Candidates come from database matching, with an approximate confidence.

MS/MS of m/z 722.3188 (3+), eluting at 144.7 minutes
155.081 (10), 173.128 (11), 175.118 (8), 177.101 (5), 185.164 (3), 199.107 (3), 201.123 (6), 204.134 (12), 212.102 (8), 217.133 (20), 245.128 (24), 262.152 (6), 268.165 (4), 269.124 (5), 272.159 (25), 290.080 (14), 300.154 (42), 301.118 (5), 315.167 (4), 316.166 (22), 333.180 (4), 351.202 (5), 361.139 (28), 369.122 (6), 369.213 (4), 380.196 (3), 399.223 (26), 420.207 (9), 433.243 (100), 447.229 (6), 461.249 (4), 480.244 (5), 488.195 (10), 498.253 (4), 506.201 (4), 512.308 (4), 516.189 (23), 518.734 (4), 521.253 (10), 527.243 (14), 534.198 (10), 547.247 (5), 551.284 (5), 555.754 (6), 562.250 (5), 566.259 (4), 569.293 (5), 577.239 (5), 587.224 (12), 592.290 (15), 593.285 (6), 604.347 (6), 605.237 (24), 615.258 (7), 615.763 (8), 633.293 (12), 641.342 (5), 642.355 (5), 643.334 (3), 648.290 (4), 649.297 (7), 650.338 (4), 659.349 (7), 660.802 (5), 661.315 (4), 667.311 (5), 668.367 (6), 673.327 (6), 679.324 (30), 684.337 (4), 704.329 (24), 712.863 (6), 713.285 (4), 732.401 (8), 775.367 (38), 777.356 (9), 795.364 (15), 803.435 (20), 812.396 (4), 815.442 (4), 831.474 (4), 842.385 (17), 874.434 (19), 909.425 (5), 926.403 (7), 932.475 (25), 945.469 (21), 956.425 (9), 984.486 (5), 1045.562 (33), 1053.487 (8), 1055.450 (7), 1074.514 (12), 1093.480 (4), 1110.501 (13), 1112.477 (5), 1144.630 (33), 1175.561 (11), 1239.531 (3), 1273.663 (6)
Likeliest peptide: (+57.02)-FPYTTQMEGPNYSATSEGK
ID confidence: very weak
Observed mass: 2163.935 Da
Labelled peaks: 177.101 = a1; 204.134 = y2; 269.124 = GPN internal; 315.167 = y3-H2O; 333.180 = y3; 420.207 = y4; 518.734 = y10-NH3++; 521.253 = y5; 527.243 = y10++; 547.247 = y11-NH3++; 555.754 = y11++; 566.259 = b4; 592.290 = y6; 649.297 = b5-H2O; 661.315 = y7-H2O; 667.311 = b5; 679.324 = y7; 777.356 = b6-H2O; 795.364 = b6; 842.385 = y8; 926.403 = b7; 956.425 = y9; 1053.487 = y10; 1055.450 = b8; 1093.480 = y11-NH3; 1110.501 = y11; 1112.477 = b9

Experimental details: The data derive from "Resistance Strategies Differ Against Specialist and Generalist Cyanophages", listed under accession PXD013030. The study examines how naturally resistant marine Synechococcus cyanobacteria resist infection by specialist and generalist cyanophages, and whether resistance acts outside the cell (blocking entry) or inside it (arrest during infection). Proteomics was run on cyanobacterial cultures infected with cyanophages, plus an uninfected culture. Sample details: organism: Synechococcus; treatment: cyanophage infection. The protease used was trypsin. Measured on Q Exactive (HCD).